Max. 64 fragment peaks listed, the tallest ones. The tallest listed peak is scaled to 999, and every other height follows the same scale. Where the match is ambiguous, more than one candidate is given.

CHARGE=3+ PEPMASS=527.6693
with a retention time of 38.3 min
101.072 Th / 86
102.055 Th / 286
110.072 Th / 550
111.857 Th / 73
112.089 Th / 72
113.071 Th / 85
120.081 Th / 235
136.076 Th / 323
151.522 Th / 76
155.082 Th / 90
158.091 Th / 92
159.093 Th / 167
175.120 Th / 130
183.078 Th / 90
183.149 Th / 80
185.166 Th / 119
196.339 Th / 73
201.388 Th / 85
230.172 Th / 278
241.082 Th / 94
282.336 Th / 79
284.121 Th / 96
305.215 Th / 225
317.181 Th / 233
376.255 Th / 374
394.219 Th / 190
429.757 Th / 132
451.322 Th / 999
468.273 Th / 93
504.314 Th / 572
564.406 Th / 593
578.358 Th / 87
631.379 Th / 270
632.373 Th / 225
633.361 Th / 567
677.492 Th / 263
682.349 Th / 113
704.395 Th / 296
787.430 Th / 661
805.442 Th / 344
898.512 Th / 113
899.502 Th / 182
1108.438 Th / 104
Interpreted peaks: 451.322 [y(1)+], 564.406 [y(2)+], 677.492 [y(3)+], 376.255 [b(1)+], 504.314 [b(2)+], 633.361 [b(3)+], 704.395 [b(4)+], 805.442 [b(5)+], 787.430 [b(5)-H2O+], 101.072 [immonium Q], 102.055 [immonium E], 305.215 [cleaved tag]
Peptide candidates:
- [TMTpro]-AQEATVLLK[TMTpro] (0.99)
Modifications: a TMTpro tag on the N-terminus and a TMTpro tag on K9
Chemical formula: C59[13C]14H127N13[15N]4O20
Theoretical neutral mass: 1579.9794 Da
Backbone bonds with an ion: 8 of 8
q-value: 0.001
Order not fixed by the main ion series: none

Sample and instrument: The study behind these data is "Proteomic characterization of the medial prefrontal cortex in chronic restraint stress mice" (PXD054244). This sample is of Mus musculus origin. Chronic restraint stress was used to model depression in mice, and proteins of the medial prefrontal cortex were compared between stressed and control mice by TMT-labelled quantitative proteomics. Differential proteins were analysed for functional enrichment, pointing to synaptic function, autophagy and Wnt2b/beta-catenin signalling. Recorded for this sample: material: medial prefrontal cortex. Proteins were proteolysed with trypsin. MS/MS acquired on Orbitrap Fusion Lumos.